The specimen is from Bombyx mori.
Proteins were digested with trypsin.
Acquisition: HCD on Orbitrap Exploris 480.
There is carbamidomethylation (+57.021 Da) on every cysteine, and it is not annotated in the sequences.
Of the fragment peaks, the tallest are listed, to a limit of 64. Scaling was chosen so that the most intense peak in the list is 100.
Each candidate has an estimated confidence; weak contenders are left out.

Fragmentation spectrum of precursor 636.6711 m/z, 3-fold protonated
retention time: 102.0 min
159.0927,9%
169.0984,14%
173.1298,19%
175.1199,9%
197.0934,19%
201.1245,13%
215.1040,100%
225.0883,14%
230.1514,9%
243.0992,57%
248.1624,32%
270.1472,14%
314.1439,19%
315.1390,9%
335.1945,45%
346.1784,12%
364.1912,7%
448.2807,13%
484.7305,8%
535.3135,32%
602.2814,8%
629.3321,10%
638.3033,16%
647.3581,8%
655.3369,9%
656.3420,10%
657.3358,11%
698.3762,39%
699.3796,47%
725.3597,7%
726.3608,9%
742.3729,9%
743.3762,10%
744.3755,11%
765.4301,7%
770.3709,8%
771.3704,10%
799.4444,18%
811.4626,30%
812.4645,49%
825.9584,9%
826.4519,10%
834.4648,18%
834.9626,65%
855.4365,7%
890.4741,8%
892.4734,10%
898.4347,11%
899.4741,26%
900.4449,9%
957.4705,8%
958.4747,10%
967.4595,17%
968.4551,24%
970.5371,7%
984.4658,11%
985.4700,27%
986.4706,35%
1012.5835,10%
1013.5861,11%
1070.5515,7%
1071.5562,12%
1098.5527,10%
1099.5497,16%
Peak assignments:
  248.1624 y2
  335.1945 y3
  448.2807 y4
  535.3135 y5
  698.3762 y6
  811.4626 y7
  243.0992 b2
  984.4658 b9
  230.1514 y2-18
  225.0883 b2-18
  215.1040 a2
  346.1784 internal-LYS-18
  364.1912 internal-LYS
Putative peptide: [Acetyl]-AEAMRPAQSILYSLSTK (confidence 85%) / another sequence or form (confidence 15%)
Formula: C83H138N22O27S
Calculated mass: 1906.9822 Da
Share of listed intensity explained: 35%
Bonds covered: 8 of 16
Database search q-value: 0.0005
Precursor neutral mass: 1906.991 Da
Stretches of unproven order: A1-E2, A3-S9, T16-K17